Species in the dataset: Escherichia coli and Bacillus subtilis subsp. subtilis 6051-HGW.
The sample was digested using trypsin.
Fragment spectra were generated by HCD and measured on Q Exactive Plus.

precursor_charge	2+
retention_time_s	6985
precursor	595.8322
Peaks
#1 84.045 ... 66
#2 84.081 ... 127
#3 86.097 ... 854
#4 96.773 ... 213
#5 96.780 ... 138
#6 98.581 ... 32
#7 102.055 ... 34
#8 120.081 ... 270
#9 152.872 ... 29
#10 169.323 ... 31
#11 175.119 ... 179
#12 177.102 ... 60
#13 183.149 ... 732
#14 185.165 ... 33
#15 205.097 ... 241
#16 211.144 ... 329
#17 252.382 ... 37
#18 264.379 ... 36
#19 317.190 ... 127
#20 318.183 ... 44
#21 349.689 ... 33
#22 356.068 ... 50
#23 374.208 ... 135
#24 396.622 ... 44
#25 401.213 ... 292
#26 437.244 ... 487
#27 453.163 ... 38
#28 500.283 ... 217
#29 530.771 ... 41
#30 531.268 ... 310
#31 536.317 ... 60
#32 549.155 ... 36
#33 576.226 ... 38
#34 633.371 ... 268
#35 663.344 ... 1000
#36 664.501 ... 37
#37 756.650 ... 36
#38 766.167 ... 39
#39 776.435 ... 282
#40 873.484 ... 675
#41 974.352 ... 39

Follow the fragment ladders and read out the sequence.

For precursor m/z 595.8322 and charge 2+: neutral mass 1189.650 Da.

y ladder (C-terminus first), start = water + proton (19.018):
y1 175.119: +156.101 = R
y3 401.213: +226.094 = maybe E + P; order not shown
y4 500.283: +99.070 = V
y5 663.344: +163.061 = Y
y6 776.435: +113.091 = L/I
y7 873.484: +97.049 = P
Beyond the last y ion, up to the whole peptide (MH+): 317.17 = a gap of unknown composition

In the b series, reading runs from the N-terminus and begins at a proton (1.007):
b2 205.097: +204.090 = maybe F + G; order not shown
b3 318.183: +113.086 = L/I

The steps fix [204.090]LPLYV[226.094]R, where a mass stands for residues that they leave open. L = Leu or Ile.

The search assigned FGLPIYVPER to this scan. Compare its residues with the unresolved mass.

- FG: calculated 204.090, observed 204.090
- PE: calculated 226.095, observed 226.094
The whole peptide comes to 1189.650 Da, against 1189.650 measured.

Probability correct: 99%
Peaks accounted for:
E-H2O immonium: 84.045
L/I immonium: 86.097
E immonium: 102.055
F immonium: 120.081
y1: 175.119
a2: 177.102
internal LP-CO: 183.149
b2: 205.097
internal LP: 211.144
b3: 318.183
internal PIY: 374.208
y3: 401.213
y7++: 437.244
y4: 500.283
y5: 663.344
y6: 776.435
y7: 873.484